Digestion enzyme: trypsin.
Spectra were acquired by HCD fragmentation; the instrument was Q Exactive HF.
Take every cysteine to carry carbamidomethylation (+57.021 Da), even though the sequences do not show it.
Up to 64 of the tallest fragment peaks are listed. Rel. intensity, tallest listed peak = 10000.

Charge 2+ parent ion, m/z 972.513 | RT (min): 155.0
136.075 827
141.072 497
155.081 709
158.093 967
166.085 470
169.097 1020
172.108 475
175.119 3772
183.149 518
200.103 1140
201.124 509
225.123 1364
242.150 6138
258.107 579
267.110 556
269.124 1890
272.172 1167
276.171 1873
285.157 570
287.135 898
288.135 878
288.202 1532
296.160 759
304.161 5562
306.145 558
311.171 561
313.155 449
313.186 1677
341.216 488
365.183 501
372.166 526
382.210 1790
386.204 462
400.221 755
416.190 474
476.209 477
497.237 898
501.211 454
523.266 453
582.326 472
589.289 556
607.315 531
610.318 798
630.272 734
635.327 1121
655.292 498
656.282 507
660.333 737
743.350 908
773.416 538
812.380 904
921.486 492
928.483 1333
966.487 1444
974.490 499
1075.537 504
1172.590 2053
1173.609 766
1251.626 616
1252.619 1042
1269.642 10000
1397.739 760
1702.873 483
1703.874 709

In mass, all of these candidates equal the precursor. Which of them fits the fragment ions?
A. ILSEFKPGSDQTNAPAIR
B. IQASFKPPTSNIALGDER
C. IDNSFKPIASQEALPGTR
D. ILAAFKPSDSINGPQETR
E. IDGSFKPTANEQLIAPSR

It's B: IQASFKPPTSNIALGDER. Totals of matched b and y ions: 2 for A, 16 for B, 2 for C, 2 for D and 1 for E.

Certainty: 99%
Interpreted peaks: 158.093 y1-NH3, 172.108 QA-CO internal, 175.119 y1, 200.103 QA internal, 225.123 b2-NH3, 242.150 b2, 276.171 FK internal, 287.135 y2-NH3, 288.135 ASF-H2O internal, 296.160 b3-NH3, 304.161 y2, 306.145 ASF internal, 313.186 b3, 382.210 b4-H2O, 386.204 SNIA internal, 400.221 b4, 476.209 y4, 497.237 PPTSN internal, 589.289 y5, 610.318 PPTSNI internal, 635.327 y12++, 660.333 y6, 773.416 y7, 974.490 y9, 1075.537 y10, 1172.590 y11, 1251.626 y12-H2O, 1252.619 y12-NH3, 1269.642 y12, 1397.739 y13, 1702.873 y16, 1703.874 y16 M+1